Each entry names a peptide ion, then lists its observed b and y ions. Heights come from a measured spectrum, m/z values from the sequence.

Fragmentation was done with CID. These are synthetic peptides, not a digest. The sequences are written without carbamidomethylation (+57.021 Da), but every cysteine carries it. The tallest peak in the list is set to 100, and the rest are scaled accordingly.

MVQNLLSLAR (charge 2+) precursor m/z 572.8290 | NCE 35
[175.119] 6 = y1
[231.116] 13 = b2
[246.156] 16 = y2
[359.175] 41 = b3
[446.272] 100 = y4
[457.775] 61 = y8++
[473.218] 7 = b4
[507.309] 11 = y9++
[559.356] 100 = y5
[586.302] 37 = b5
[672.440] 13 = y6
[699.386] 40 = b6
[786.418] 48 = b7
[899.502] 6 = b8
[914.542] 55 = y8
[970.539] 10 = b9
[1013.610] 4 = y9

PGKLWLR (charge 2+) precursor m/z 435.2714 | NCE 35
[155.081] 7 = b2
[175.119] 30 = y1
[283.176] 32 = b3
[288.203] 22 = y2
[294.187] 3 = y4++
[348.216] 3 = b6++
[358.234] 53 = y5++
[386.745] 51 = y6++
[396.261] 43 = b4
[474.282] 81 = y3
[582.340] 8 = b5
[587.366] 100 = y4
[695.424] 14 = b6
[715.461] 19 = y5
[772.483] 41 = y6

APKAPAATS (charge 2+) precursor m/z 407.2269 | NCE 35
[169.097] 3 = b2
[207.098] 16 = y2
[297.192] 3 = b3
[354.706] 100 = b8++
[368.229] 4 = b4
[371.708] 17 = y8++
[446.225] 4 = y5
[517.262] 3 = y6
[536.319] 6 = b6
[607.356] 31 = b7
[645.357] 8 = y7
[708.404] 12 = b8

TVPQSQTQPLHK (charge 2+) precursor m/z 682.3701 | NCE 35
[494.309] 4 = y4
[582.312] 100 = y10++
[723.415] 1 = y6
[870.432] 1 = b8
[938.505] 2 = y8
[1163.617] 3 = y10
[1217.627] 1 = b11